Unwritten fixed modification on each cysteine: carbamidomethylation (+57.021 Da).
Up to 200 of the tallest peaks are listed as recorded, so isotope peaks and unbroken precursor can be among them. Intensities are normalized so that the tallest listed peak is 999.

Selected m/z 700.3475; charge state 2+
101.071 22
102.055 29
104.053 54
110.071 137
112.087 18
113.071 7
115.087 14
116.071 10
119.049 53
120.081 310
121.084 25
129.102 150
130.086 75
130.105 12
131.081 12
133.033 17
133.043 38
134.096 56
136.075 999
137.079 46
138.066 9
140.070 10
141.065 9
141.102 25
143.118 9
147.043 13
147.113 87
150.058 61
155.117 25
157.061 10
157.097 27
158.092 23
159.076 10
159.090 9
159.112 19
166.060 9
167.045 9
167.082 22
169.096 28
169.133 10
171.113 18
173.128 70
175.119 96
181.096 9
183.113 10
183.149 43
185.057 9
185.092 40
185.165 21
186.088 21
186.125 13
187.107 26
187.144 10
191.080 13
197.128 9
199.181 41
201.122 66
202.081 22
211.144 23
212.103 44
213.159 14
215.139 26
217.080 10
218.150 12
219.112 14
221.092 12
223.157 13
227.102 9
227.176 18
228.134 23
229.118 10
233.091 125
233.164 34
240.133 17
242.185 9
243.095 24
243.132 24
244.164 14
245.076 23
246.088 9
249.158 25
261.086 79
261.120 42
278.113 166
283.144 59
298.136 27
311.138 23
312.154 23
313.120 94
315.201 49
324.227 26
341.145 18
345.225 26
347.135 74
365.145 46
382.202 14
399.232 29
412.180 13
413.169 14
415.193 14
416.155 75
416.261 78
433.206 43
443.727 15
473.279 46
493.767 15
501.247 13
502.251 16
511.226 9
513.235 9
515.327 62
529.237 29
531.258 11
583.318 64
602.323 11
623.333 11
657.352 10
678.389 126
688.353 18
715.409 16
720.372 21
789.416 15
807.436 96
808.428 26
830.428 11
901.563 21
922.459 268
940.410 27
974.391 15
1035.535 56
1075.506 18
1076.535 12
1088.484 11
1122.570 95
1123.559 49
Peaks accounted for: 175.12 y1 +R | 345.23 y3 +GL | 416.26 y4 +A | 515.33 y5 +V | 678.39 y6 +Y | 807.44 y7 +E | 922.46 y8 +D | 1035.54 y9 +L | 1122.57 y10 +S | 278.11 b2 +YN | 365.15 b3 +S | 158.09 y1-17 | 399.23 y4-17 | 789.42 y7-18 | 261.09 b2-17 | 347.14 b3-18 | 143.12 VA-28 internal | 171.11 VA internal | 173.13 SL-28 internal | 183.11 SL-18 internal | 201.12 SL internal | 202.08 NS internal | 217.08 DE-28 internal | 228.13 VAG internal | 229.12 LD internal | 245.08 DE internal | 102.06 imm. E | 112.09 imm. R-17 | 136.08 imm. Y | 137.08 imm. Y iso1
Matches:
1. YNSLDEYVAGLR, probability 99%
Mods: none
Elemental formula: C62H94N16O21
Calculated mass: 1398.6779 Da
Explained intensity: 46%
Bond coverage: 9 of 11
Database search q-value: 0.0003
Order not fixed by the main ion series: Y1-N2, G10-L11

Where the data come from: Cleavage enzyme: trypsin. Acquisition instrument: Q Exactive. Fragment peaks have been charge-reduced to 1+ wherever their charge could be determined.